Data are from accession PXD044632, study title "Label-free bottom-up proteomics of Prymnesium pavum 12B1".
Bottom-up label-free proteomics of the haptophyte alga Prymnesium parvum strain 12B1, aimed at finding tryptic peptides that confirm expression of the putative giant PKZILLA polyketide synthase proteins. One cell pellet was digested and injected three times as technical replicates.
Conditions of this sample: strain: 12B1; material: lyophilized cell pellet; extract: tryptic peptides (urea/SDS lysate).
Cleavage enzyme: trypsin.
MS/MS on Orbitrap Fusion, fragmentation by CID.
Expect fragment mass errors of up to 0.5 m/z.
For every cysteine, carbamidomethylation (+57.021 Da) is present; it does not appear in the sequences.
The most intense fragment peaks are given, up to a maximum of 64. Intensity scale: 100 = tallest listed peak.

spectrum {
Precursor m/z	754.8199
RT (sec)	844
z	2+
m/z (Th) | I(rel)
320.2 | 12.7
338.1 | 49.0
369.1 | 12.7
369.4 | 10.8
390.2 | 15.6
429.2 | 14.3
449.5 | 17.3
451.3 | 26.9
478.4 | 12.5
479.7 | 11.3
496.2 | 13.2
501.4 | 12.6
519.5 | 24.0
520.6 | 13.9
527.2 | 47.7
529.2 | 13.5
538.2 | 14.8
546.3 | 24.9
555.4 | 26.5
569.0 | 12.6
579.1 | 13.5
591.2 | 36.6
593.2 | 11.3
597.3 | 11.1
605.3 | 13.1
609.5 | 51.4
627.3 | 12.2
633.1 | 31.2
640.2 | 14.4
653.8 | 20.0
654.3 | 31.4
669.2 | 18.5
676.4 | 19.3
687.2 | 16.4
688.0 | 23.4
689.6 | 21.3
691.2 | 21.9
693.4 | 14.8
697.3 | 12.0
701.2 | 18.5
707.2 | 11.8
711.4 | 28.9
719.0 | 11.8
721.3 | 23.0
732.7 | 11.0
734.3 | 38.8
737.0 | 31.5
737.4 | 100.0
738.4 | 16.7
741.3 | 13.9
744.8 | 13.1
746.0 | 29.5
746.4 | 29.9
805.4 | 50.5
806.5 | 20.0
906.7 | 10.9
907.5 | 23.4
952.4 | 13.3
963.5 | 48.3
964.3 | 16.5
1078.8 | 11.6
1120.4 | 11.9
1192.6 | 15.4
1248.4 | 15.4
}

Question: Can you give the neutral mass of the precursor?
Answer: The value is 1507.625 Da, the product of (m/z − 1.00728) and 2.

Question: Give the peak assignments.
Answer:
mz,ion
390.2,y4
519.5,y5 +E
633.1,y6 +N
734.3,y7 +T
805.4,y8 +A
963.5,y10 +GT
1192.6,y12 +ND
653.8,y13(2+) +N
689.6,y14(2+) +A
546.3,b5
529.2,b5-NH3
687.2,b7-NH3
746.0,parent-H2O(2+)
806.5,y8+i
964.3,y10+i

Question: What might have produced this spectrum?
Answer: MANNDGTATNEGASR
Confidence in the match: 99%

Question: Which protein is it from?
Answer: Homeobox domain-containing protein (AB1Y20_014659, A0AB34IDY7), residues 346 to 360.

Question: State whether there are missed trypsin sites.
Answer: It has none.